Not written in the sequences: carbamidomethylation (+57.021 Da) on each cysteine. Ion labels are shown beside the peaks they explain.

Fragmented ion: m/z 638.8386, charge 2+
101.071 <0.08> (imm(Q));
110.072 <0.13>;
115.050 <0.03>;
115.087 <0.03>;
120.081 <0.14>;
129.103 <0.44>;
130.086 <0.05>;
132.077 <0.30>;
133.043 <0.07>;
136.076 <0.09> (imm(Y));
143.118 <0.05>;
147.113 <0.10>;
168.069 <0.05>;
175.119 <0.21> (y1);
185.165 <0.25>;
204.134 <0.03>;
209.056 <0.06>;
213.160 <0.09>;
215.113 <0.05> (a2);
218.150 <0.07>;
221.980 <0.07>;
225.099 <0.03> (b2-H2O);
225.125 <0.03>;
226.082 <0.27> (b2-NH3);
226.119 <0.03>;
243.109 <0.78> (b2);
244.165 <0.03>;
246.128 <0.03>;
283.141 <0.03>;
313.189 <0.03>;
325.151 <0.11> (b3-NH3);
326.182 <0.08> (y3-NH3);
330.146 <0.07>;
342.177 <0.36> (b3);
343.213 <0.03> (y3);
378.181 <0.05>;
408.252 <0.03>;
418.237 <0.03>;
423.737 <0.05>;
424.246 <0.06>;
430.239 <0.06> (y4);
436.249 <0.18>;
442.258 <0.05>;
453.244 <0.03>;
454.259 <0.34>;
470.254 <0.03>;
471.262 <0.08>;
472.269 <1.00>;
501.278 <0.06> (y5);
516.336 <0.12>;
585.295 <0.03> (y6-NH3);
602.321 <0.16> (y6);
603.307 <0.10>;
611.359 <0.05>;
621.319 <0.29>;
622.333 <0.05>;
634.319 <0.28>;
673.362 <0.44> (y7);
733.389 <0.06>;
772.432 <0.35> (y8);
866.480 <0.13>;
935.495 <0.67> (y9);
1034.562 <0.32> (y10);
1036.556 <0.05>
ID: NQVYVATASPAR
Probability correct: 0.99
Runners-up: none
PTMs: none
Chemical formula: C55H89N17O18
Theoretical neutral mass: 1275.6571 Da
Error: +4.3 ppm
Share of listed intensity explained: 45%
Bond coverage: 9 of 11
Source protein: Omega-amidase NIT2 (NIT2, Q9NQR4)
Position in protein: 199-210
Measured neutral mass: 1275.663 Da

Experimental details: Origin (species): Homo sapiens. The sample: material: liver tissue; method: LC-MS/MS, Q Exactive HF. Method used for fragmentation: HCD.